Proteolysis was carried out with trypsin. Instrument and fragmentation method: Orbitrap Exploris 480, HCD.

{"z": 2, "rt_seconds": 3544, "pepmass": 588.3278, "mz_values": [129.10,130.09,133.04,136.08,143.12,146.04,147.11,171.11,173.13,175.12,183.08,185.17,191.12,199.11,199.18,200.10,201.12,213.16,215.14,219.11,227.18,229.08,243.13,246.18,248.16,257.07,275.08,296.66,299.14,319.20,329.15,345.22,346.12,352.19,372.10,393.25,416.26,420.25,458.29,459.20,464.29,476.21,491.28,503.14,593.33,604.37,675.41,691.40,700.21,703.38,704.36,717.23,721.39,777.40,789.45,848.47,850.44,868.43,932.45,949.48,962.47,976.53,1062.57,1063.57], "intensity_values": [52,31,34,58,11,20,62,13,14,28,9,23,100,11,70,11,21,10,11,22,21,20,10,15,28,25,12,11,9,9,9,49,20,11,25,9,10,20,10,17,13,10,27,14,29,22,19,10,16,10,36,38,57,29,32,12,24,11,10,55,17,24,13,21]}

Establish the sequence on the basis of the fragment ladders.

Precursor neutral mass is 1174.641 Da (m/z 588.3278, charge state 2+).

Stepping through the y ions from the C-terminus, beginning from water plus a proton (19.018):
y1 147.11: +128.09 = K
y2 248.16: +101.05 = T
y3 319.20: +71.04 = A
y4 420.25: +101.05 = T
y5 491.28: +71.03 = A
y6 604.37: +113.09 = L/I
y7 675.41: +71.04 = A
y8 789.45: +114.04 = N
y9 949.48: +160.03 = C(+57.02)
y10 1062.57: +113.09 = L/I
Taking the last y ion from MH+ leaves 113.08 = L/I

Match = ILC(+57.02)NALATATK, mass (calc.) = 1174.638 Da. Telling L from I takes more than these masses.

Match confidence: almost certain, 99%
What each peak is:
147.11  y(1)
248.16  y(2)
319.20  y(3)
420.25  y(4)
491.28  y(5)
604.37  y(6)
675.41  y(7)
789.45  y(8)
949.48  y(9)
1062.57  y(10)
227.18  b(2)
129.10  y(1)-H2O
130.09  y(1)-NH3
932.45  y(9)-NH3
199.18  a(2)
346.12  internal C(+57.02)NA
133.04  immonium C(cam)